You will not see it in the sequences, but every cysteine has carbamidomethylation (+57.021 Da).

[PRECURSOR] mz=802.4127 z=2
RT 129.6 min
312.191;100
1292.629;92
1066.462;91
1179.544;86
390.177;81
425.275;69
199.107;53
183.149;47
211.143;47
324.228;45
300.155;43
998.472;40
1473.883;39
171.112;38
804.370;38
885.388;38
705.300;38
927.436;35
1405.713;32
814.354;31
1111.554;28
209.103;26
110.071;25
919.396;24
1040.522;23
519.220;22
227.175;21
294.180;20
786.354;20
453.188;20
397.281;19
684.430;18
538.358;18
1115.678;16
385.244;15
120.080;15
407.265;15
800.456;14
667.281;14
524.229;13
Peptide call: TPILLFDVWEHAY (prob. 0.99)
Modified residues: none
Elemental formula: C79H110N16O20
Error: +1.6 ppm
Intensity explained: 77%
Bonds covered: 9 of 12
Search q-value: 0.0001
Source protein: Superoxide dismutase [Mn/Fe] 2 (sodM, P66830)
Taxon: Staphylococcus aureus
Neutral mass: 1602.811 Da
Peptide ends: one end was not made by the enzyme
Residues whose order the peaks leave open: T1-P2, H11-Y13
Matched peaks:
- 110.071: H immonium
- 120.080: F immonium
- 171.112: a2
- 183.149: int(PI-CO)
- 199.107: b2
- 209.103: int(HA)
- 211.143: int(PI)
- 227.175: int(IL)
- 294.180: b3-H2O
- 312.191: b3
- 324.228: int(PIL)
- 390.177: y3
- 397.281: a4
- 407.265: b4-H2O
- 425.275: b4
- 453.188: int(WEH)
- 519.220: y4
- 524.229: int(WEHA)
- 538.358: b5
- 705.300: y5
- 786.354: y6-H2O
- 800.456: b7
- 804.370: y6
- 919.396: y7
- 1066.462: y8
- 1179.544: y9
- 1292.629: y10
- 1405.713: y11

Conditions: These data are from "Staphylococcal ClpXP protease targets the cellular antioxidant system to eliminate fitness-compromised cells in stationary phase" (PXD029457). Species sampled: Staphylococcus aureus. Proteins were cut into peptides with trypsin. The experiment used Orbitrap Fusion Lumos as its mass spectrometer.